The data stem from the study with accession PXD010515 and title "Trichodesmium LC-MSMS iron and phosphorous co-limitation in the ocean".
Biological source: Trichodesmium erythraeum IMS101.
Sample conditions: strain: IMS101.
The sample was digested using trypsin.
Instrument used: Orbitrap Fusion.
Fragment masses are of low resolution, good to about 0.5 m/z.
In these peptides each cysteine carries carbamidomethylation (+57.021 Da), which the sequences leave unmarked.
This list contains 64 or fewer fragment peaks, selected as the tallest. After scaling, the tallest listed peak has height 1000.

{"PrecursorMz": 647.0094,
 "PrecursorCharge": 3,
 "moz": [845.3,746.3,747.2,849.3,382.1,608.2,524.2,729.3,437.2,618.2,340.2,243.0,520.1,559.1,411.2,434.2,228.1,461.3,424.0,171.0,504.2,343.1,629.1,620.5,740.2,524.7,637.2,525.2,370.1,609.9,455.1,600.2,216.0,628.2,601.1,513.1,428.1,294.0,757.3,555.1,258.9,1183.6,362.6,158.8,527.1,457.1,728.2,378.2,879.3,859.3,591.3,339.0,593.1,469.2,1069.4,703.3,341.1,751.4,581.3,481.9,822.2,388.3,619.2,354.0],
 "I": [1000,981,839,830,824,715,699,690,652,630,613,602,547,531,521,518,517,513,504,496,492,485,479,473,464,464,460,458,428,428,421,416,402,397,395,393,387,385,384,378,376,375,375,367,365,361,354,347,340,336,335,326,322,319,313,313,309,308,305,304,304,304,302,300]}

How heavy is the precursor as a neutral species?
It comes to 1938.006 Da, via (m/z − 1.00728) × 3.

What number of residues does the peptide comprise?
Peptide length = 17 residues.

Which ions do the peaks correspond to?
504.2 y4
618.2 y5 +N
746.3 y6 +Q
845.3 y7 +V
757.3 y13++
216.0 b2 +QS
555.1 b5 +PLE
434.2 b8++ +ALQ
619.2 y5 13C

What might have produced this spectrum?
1. QSPLEALQNLVQNLDEK [0.98]

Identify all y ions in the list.
y4, y5, y6, y7 and y13.

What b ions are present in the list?
b2, b5 and b8.

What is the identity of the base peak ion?
The ion y7 accounts for m/z 845.3: the last 7 residues (VQNLDEK), charge 1+.

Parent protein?
FIST C-domain domain-containing protein (Tery_3390, Q10Z33), residues 244 to 260.